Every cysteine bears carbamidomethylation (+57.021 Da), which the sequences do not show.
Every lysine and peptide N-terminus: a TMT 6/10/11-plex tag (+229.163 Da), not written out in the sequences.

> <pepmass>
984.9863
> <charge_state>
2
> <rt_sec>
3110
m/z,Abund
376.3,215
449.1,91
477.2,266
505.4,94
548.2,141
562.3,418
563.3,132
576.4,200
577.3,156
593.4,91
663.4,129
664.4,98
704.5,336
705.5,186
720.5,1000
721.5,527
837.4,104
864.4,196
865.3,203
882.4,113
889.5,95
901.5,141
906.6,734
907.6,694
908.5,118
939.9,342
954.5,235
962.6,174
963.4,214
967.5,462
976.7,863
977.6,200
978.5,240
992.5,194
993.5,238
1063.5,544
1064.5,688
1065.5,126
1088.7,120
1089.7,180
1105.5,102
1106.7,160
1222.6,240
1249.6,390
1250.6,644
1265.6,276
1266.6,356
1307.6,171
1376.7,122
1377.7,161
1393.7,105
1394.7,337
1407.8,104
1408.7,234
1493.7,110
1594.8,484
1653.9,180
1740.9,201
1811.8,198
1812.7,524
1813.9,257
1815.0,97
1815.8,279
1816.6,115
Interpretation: SCVQCQAWGTGEK (99%)
PTMs: only the fixed ones | Elemental formula: C77[13C]8H135N21[15N]2O26S2 | Theoretical neutral mass: 1967.9599 Da | Precursor mass error: -0.9 ppm | Cleavages seen: 11 of 12 | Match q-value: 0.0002 | Source protein: Integrin beta-4 (ITGB4, P16144) | Protein positions: 631-643 | Organism: Homo sapiens | Precursor neutral mass: 1967.958 Da | Order not shown by the fragments: S1-C2
Interpreted peaks: 376.3: y1, 505.4: y2, 562.3: y3, 663.4: y4, 720.5: y5, 906.6: y6, 977.6: y7, 1105.5: y8, 1265.6: y9, 1393.7: y10, 477.2: b2, 576.4: b3, 704.5: b4, 864.4: b5, 992.5: b6, 1063.5: b7, 1249.6: b8, 1407.8: b10, 889.5: y6-NH3, 1088.7: y8-NH3, 1376.7: y10-NH3, 449.1: a2, 548.2: a3, 563.3: y3 13C, 705.5: b4 13C, 721.5: y5 13C

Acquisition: Species: Homo sapiens. The protein sample was treated with trypsin for digestion. Acquisition: CID on Orbitrap Fusion Lumos. Fragment masses are of low resolution, good to about 0.5 m/z.